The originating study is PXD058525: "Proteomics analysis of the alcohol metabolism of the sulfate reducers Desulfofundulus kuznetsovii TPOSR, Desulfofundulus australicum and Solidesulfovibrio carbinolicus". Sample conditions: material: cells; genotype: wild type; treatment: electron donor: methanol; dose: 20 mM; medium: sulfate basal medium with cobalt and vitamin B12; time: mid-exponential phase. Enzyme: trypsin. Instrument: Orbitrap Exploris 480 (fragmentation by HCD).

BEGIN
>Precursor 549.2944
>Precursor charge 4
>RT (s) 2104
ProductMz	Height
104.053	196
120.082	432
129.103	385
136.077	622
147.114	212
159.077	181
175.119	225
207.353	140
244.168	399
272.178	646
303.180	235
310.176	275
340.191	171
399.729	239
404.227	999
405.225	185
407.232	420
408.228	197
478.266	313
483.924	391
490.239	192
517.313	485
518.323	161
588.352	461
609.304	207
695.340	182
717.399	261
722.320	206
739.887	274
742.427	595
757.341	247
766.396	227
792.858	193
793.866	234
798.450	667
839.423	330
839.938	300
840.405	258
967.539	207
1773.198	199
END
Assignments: 120.08 -> immonium F | 136.08 -> immonium Y | 175.12 -> y1+ | 303.18 -> y3+ | 404.23 -> y4+ | 407.23 -> y8-NH3++ | 490.24 -> b4+ | 517.31 -> y5+ | 588.35 -> y6+ | 609.30 -> b10++ | 717.40 -> y7+ | 766.40 -> b6+ | 839.42 -> b14++
Ranking: {"RFADYLHKDAFLEAITGAR": "99%"}
Mods: none; Elemental formula: C100H152N28O28; Calculated mass: 2193.1331 Da; Mass error: +7.0 ppm; Intensity explained: 40%; Bonds covered: 9 of 18; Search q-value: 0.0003; Protein: ADP-L-glycero-D-manno-heptose-6-epimerase (rfaD, A0A4P6HLI4); Position in protein: 46-64; Stretches of unproven order: R1-D4, Y5-L6, H7-A10, F11-L12, G17-A18